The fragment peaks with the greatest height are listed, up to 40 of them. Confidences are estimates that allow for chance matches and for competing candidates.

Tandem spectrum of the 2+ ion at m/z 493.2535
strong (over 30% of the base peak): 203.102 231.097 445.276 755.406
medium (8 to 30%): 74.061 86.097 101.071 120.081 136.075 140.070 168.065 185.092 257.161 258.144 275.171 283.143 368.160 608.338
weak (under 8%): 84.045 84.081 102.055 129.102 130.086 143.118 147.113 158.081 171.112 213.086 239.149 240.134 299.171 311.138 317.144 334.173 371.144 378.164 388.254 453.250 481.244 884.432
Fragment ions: a2 = 203.102; b2 = 231.097; y6 = 755.406; y4 = 445.276; y5 = 608.338; y2-NH3 = 258.144; a1 = 74.061; FYG internal = 368.160; y2 = 275.171; imm(F) = 120.081; y2-H2O = 257.161; imm(Q) = 101.071; FY-CO internal = 283.143; imm(Y) = 136.075; imm(L/I) = 86.097; imm(E-H2O) = 84.045; FY internal = 311.138; y1 = 147.113; y1-H2O = 129.102; imm(E) = 102.055; GIQ internal = 299.171; y3 = 388.254; b2-H2O = 213.086; y1-NH3 = 130.086; b3 = 378.164; YGI internal = 334.173; FYGI internal = 481.244; GI internal = 171.112; imm(K-NH3) = 84.081; GI-CO internal = 143.118
Peptide: TEFYGIQK
Chance of being right: 99%
Modifications: none | Calculated mass: 984.4916 Da | Precursor mass error: +0.8 ppm | Residues whose order the peaks leave open: T1-E2

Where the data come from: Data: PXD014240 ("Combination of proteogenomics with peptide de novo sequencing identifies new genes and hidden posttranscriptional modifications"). The sample was taken from Sordaria macrospora. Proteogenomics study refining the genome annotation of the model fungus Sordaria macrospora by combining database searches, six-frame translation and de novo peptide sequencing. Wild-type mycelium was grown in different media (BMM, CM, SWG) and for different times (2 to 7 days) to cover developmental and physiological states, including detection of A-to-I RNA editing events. The peptides come from proteins digested with trypsin.